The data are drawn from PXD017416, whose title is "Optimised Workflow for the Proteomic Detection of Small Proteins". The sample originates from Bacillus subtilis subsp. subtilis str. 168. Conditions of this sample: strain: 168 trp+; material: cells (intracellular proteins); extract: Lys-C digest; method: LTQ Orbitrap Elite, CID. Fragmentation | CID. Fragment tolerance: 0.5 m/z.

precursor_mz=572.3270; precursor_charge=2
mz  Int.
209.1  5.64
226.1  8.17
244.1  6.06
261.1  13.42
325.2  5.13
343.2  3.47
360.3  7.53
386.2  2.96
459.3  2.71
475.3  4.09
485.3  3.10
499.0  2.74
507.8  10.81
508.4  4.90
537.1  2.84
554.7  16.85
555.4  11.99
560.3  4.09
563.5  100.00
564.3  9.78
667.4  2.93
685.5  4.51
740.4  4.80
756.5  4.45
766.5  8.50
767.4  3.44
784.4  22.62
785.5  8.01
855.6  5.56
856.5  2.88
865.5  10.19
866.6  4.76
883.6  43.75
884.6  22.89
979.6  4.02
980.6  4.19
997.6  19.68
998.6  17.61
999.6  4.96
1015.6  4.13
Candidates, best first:
  EQARVTVVNK [0.99]
Modifications: none
Matched intensity: 72%
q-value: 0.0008
Source protein: NADH dehydrogenase-like protein YjlD (yjlD, P80861)
Organism: Bacillus subtilis
Precursor neutral mass: 1142.639 Da
Annotation: 261.1 -> y2, 360.3 -> y3, 459.3 -> y4, 560.3 -> y5, 507.8 -> y9++, 485.3 -> b4, 685.5 -> b6, 784.4 -> b7, 883.6 -> b8, 997.6 -> b9, 244.1 -> y2-NH3, 667.4 -> b6-H2O, 766.5 -> b7-H2O, 865.5 -> b8-H2O, 979.6 -> b9-H2O, 980.6 -> b9-NH3, 756.5 -> a7, 855.6 -> a8, 563.5 -> prec-H2O++, 785.5 -> b7 isotope, 884.6 -> b8 isotope